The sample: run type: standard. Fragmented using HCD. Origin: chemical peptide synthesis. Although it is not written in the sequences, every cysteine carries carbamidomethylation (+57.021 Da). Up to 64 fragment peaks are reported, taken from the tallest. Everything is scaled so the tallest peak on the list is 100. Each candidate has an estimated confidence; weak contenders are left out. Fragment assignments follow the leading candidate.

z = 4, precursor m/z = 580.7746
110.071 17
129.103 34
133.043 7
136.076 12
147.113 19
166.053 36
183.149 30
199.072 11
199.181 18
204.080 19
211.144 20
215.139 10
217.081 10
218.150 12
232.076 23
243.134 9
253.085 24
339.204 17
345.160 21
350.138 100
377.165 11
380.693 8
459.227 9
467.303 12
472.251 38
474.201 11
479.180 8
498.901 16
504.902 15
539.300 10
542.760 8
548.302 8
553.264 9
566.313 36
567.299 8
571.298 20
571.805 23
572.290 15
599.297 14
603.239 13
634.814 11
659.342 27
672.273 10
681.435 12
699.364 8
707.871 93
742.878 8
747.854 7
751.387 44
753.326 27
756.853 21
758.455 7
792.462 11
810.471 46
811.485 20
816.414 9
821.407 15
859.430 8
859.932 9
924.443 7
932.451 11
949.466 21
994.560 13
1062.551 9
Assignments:
- y12 2+, 707.871
- y13 2+, 751.387
- y12 3+, 472.251
- y9 2+, 566.313
- y1-H2O, 129.103
- y11 2+, 659.342
- b2, 232.076
- b3, 345.160
- y1, 147.113
- a2, 204.080
- H immonium, 110.071
- y2, 218.150
- b4, 474.201
- b6-H2O, 672.273
- y15 2+ 13C, 859.932
- y12-NH3 2+, 699.364
- y15 2+, 859.430
- y13-NH3 2+, 742.878
- a1, 133.043
Possible peptides:
1. CALEESESPGEPRHHSWIAK - near certain, 99%
Modified residues: only the fixed ones
Error: -0.4 ppm